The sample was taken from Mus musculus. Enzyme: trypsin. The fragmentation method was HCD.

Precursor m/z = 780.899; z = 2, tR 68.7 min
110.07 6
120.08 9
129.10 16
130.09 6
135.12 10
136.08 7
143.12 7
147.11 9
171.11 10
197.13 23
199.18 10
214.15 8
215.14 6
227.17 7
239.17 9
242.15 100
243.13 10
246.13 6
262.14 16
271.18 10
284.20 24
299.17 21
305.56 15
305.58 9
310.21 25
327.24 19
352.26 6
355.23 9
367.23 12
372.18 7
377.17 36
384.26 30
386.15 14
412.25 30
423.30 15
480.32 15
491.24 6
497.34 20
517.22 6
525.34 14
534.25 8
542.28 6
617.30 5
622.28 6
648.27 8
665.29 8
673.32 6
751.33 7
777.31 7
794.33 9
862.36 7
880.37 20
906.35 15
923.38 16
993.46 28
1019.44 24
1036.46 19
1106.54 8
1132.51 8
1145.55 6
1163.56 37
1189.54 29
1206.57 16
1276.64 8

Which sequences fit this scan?
  AGLLGLLEEMR(cit)DDK	90%

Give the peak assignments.
m/z 147.11: y1
m/z 262.14: y2
m/z 377.17: y3
m/z 534.25: y4
m/z 665.29: y5
m/z 794.33: y6
m/z 923.38: y7
m/z 1036.46: y8
m/z 1206.57: y10
m/z 242.15: b3
m/z 355.23: b4
m/z 412.25: b5
m/z 525.34: b6
m/z 129.10: y1-H2O
m/z 130.09: y1-NH3
m/z 517.22: y4-NH3
m/z 648.27: y5-NH3
m/z 777.31: y6-NH3
m/z 906.35: y7-NH3
m/z 1019.44: y8-NH3
m/z 1132.51: y9-NH3
m/z 1189.54: y10-NH3
m/z 214.15: a3
m/z 327.24: a4
m/z 384.26: a5
m/z 497.34: a6
m/z 143.12: internal-GL-CO
m/z 171.11: internal-GL
m/z 199.18: internal-LL-CO
m/z 215.14: internal-LE-CO
m/z 227.17: internal-LL
m/z 243.13: internal-LE
m/z 284.20: internal-GLL
m/z 372.18: internal-LEE

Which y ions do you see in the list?
y1, y2, y3, y4, y5, y6, y7, y8 and y10.

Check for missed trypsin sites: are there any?
None present.